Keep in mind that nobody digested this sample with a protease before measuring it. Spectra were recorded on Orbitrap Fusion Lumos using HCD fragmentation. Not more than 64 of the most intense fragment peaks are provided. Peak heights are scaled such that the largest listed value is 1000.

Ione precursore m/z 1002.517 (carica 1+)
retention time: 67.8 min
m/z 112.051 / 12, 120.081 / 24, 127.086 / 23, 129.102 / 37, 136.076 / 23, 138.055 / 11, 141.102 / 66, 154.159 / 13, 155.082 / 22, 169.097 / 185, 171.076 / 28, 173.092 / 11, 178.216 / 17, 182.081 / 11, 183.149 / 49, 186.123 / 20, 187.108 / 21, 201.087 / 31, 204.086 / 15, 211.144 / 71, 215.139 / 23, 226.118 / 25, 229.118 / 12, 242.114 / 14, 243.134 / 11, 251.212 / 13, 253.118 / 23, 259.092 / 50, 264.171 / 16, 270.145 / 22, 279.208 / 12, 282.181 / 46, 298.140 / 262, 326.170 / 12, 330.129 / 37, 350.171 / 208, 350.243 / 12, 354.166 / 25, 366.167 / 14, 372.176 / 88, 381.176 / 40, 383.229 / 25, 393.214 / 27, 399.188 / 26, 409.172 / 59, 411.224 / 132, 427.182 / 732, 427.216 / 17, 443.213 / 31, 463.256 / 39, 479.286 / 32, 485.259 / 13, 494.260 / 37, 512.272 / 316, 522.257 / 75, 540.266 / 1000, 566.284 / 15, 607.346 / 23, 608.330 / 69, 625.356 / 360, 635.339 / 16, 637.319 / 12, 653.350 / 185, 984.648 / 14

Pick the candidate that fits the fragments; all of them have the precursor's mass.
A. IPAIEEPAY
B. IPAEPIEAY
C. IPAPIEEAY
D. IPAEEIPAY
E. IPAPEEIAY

Answer: D (IPAEEIPAY). b and y ions that find a matching peak: 6 for A, 5 for B, 4 for C, 9 for D and 5 for E.

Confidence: near certain
Peak labels:
| m/z | ion |
|---|---|
| 136.076 | imm. Y |
| 182.081 | y1 |
| 183.149 | a2 |
| 211.144 | b2 |
| 253.118 | y2 |
| 282.181 | b3 |
| 298.140 | internal PAE |
| 330.129 | internal AEE |
| 350.171 | y3 |
| 354.166 | internal EEI-H2O |
| 372.176 | internal EEI |
| 383.229 | a4 |
| 393.214 | b4-H2O |
| 411.224 | b4 |
| 427.182 | internal PAEE |
| 443.213 | internal AEEI |
| 463.256 | y4 |
| 512.272 | a5 |
| 522.257 | b5-H2O |
| 540.266 | b5 |
| 625.356 | a6 |
| 635.339 | b6-H2O |
| 637.319 | internal PAEEIP |
| 653.350 | b6 |